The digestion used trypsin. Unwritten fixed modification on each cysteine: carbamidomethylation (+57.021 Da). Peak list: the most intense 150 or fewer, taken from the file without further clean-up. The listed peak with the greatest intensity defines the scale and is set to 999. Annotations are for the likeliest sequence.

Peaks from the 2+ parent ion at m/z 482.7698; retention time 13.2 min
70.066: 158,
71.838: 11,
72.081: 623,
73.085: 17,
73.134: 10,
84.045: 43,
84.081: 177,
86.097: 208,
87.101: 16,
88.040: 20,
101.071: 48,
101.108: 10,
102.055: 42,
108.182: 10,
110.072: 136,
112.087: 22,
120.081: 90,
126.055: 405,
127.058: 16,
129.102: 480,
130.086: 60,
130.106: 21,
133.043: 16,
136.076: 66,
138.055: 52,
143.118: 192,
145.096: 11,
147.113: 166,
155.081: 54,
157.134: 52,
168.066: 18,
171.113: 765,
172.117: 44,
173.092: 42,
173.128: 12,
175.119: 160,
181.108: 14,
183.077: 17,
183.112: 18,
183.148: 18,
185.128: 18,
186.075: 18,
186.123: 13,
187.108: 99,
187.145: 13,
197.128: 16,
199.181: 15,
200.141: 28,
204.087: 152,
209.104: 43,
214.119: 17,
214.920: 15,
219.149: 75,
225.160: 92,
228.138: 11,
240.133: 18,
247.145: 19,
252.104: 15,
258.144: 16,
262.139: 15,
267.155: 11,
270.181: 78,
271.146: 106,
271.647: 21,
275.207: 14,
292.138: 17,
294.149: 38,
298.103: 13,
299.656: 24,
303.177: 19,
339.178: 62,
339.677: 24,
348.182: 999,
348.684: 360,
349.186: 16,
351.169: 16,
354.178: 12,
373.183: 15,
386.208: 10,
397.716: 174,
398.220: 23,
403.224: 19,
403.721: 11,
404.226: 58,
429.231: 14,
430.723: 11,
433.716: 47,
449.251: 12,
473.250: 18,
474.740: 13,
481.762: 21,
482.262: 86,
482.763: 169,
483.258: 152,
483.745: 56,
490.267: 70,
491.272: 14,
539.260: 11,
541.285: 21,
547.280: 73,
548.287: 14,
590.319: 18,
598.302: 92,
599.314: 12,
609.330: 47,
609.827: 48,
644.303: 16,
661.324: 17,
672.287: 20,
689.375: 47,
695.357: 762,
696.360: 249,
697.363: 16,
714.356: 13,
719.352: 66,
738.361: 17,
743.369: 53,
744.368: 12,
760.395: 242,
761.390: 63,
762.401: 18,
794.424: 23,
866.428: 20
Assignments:
imm P	70.066
imm V	72.081
imm V iso1	73.085
imm Q-NH3	84.045
imm Q	101.071
imm H	110.072
imm R-NH3	112.087
a2	143.118
int PG	155.081
b2	171.113
b2 iso1	172.117
y1	175.119
int VP	197.128
y4-H2O 2+	262.139
b3	270.181
y4 2+	271.146
y4 2+ iso1	271.647
int PGH	292.138
y5 2+	299.656
y2	303.177
y6-H2O 2+	339.178
y6-H2O 2+ iso1	339.677
y6 2+	348.182
y6 2+ iso1	348.684
y6 2+ iso2	349.186
y7 2+	397.716
y7 2+ iso1	398.220
y3	404.226
y4	541.285
y5	598.302
y6	695.357
y6 iso1	696.360
y6 iso2	697.363
y7	794.424
Rank 1: VAVPGHTQR, secure, 99%
Mods: none
Formula: C41H69N15O12
Calculated monoisotopic mass: 963.5250 Da
Precursor error: +0.0 ppm
Share of listed intensity explained: 55%
Cleavages seen: 7 of 8
Observed mass: 963.525 Da
Order not fixed by the main ion series: V1-A2